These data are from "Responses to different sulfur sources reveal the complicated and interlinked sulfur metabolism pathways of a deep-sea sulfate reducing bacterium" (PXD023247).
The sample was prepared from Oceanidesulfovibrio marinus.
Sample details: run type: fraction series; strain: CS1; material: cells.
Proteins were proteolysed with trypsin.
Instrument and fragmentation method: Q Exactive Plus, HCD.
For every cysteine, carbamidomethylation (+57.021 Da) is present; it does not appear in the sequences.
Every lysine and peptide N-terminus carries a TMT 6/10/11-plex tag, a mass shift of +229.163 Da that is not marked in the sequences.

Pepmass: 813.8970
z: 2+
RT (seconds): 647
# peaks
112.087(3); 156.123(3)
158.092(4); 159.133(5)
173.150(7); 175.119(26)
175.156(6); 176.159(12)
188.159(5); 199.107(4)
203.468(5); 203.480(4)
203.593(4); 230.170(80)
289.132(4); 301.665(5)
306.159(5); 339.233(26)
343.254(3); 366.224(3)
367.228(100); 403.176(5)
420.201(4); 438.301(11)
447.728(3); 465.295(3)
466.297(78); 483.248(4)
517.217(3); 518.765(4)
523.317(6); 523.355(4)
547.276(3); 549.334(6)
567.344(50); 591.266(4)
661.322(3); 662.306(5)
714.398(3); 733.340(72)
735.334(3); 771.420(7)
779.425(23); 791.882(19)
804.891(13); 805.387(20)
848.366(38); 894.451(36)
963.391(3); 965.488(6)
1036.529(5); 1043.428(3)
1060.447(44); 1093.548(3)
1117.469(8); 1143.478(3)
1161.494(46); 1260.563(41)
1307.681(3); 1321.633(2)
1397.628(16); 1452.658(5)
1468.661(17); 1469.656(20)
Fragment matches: b1 at 367.228 | intact tag at 230.170 | b2 at 466.297 | y7 at 733.340 | b3 at 567.344 | y11 at 1161.494 | y10 at 1060.447 | y12 at 1260.563 | y8 at 848.366 | b6 at 894.451 | y1 at 175.119 | a1 at 339.233 | b5 at 779.425 | precursor-17^2+ at 805.387 | precursor-18^2+ at 804.891 | a2 at 438.301 | b7 at 965.488 | b3-18 at 549.334 | y2 at 306.159 | y6 at 662.306 | b8 at 1036.529 | y3-17 at 403.176 | b8^2+ at 518.765 | y5 at 591.266 | internal TP at 199.107 | y1-17 at 158.092 | y3 at 420.201 | b7^2+ at 483.248 | y2-17 at 289.132 | y4-17 at 517.217 | y11-18 at 1143.478 | b6^2+ at 447.728 | y9 at 963.391 | b9 at 1093.548 | b9^2+ at 547.276 | b11^2+ at 661.322 | y10-17 at 1043.428 | immonium R-17 at 112.087 | b11 at 1321.633
Interpretation: HVTPDDAAGNNMR (confidence 99%)
Mods: only the fixed ones; Formula: C63[13C]4H108N21[15N]O23S; Calculated mass: 1625.7783 Da; Share of listed intensity explained: 82%; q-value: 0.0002; From protein: Transketolase (tkt, A0A6P1ZK50); Location: 398-410; Residues the ladder does not order: none